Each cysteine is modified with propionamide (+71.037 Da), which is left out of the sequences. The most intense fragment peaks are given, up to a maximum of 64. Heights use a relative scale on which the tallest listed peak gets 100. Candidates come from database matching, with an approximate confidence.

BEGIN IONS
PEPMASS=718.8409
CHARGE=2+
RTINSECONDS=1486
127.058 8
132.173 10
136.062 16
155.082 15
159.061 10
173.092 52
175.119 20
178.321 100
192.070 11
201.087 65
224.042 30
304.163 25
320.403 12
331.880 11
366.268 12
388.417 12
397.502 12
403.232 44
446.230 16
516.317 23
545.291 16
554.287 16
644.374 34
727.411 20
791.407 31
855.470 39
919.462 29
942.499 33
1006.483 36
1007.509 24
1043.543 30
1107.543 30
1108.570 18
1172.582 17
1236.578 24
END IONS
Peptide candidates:
  AEETSQM(ox)QLVER (prob. 99%)
Mods: oxidation on M7
Formula: C57H97N17O24S
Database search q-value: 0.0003
Fragment annotation:
  173.092 a2
  175.119 y1
  201.087 b2
  304.163 y2
  403.232 y3
  516.317 y4
  554.287 y9^2+
  644.374 y5
  727.411 y6-64
  791.407 y6
  855.470 y7-64
  919.462 y7
  942.499 y8-64
  1006.483 y8
  1043.543 y9-64
  1107.543 y9
  1236.578 y10

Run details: The sample: organism: Arabidopsis thaliana; material: recombinant DMC1 protein purified from Escherichia coli; treatment: in vitro ubiquitination assay. Digestion protease: trypsin. Instrument of acquisition: Orbitrap Fusion Lumos.